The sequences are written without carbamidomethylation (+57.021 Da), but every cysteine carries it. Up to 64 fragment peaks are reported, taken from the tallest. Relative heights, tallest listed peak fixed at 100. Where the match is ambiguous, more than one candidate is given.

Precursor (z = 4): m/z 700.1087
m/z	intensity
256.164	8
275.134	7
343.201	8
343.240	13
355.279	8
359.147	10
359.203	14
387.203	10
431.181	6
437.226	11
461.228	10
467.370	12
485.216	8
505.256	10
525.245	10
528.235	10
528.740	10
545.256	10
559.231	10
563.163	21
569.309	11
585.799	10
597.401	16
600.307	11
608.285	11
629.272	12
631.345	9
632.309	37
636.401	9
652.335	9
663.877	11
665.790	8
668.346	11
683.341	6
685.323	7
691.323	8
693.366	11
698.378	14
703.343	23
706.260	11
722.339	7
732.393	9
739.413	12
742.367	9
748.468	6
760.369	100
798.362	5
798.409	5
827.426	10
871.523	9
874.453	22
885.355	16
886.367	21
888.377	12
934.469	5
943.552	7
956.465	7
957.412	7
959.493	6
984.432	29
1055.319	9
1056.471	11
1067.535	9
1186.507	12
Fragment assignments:
760.369	y8
632.309	y6
984.432	b9
703.343	y7
885.355	b8
1186.507	b11
629.272	b12 2+
437.226	y9 2+
528.740	b10 2+ isotope
528.235	b10 2+
387.203	internal-MAAI
256.164	internal-AAI
Peptide: LSHDTDSEVAMAAIISLGLIGAGTNNAR
Match probability: 90%
Mods: none; Chemical formula: C117H197N35O42S; Calculated monoisotopic mass: 2796.4076 Da; Matched intensity: 35%; Bond coverage: 9 of 27; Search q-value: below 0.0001; Observed mass: 2796.406 Da; Stretches of unproven order: L1-E8, A13-L19, G23-R28

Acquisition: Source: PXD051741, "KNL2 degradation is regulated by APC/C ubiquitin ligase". organism=Arabidopsis thaliana. Sample details: extract: IgG bead affinity purification, in-gel tryptic digest. Protease: trypsin. Analysis was carried out on maXis.